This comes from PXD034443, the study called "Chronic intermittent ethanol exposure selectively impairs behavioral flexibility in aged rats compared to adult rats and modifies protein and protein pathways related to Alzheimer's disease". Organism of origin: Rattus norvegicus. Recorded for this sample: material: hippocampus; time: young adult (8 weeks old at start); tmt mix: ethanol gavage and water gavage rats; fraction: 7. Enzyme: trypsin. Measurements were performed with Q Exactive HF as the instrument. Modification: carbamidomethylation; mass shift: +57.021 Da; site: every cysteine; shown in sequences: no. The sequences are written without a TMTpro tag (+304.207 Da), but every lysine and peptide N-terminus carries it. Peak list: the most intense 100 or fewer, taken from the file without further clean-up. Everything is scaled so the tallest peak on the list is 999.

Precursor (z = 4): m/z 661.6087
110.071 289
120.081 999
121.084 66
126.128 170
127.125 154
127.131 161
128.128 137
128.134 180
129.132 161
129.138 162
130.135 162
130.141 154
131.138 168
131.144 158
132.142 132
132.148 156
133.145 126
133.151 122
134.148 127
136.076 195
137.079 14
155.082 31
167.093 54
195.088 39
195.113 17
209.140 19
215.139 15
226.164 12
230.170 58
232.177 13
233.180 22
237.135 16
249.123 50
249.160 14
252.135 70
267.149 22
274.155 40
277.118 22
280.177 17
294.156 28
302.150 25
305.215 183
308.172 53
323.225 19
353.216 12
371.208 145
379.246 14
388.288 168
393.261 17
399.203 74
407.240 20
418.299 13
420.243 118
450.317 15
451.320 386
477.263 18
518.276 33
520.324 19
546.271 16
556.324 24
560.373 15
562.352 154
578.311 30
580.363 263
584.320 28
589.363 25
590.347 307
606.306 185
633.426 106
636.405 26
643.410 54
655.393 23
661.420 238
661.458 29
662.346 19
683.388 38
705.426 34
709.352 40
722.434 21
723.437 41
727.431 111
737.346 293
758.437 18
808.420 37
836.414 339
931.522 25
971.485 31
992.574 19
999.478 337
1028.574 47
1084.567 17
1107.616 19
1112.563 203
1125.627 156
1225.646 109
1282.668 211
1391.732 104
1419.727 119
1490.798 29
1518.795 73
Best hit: N(+0.98)GEMVYIIGHVPPGFFEK (confident)
Modifications: deamidation on N1
Formula: C112[13C]14H189N23[15N]4O32S
Monoisotopic mass: 2642.4064 Da
Error: -0.3 ppm
Bonds covered: 16 of 17
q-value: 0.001
Organism: Rattus norvegicus
Residues whose order the peaks leave open: G14-F15
Matched peaks:
mz,ion
451.320,y1
226.164,y1²⁺
580.363,y2
727.431,y3
931.522,y5
1028.574,y6
1125.627,y7
420.243,b1
477.263,b2
606.306,b3
737.346,b4
836.414,b5
999.478,b6
1112.563,b7
1225.646,b8
1282.668,b9
1419.727,b10
1518.795,b11
808.420,b12²⁺
562.352,y2-H2O
1107.616,y7-H2O
578.311,a3
709.352,a4
971.485,a6
1084.567,a7
1391.732,a10
1490.798,a11
155.082,int. PG
167.093,int. GH-CO
195.088,int. GH
195.113,int. PP
209.140,int. HV-CO
237.135,int. HV
249.123,int. FE-CO
252.135,int. PPG
277.118,int. FE
294.156,int. GHV
302.150,int. PGF
308.172,int. IGH
399.203,int. PPGF
407.240,int. IGHV
546.271,int. PPGFF
110.071,Imm-H
120.081,Imm-F
136.076,Imm-Y
305.215,cleaved tag
126.128,tag reporter
127.125,tag reporter
127.131,tag reporter
128.128,tag reporter
128.134,tag reporter
129.132,tag reporter
129.138,tag reporter
130.135,tag reporter
130.141,tag reporter
131.138,tag reporter
131.144,tag reporter
132.142,tag reporter
132.148,tag reporter
133.145,tag reporter
133.151,tag reporter
134.148,tag reporter
121.084,Imm-F iso1
137.079,Imm-Y iso1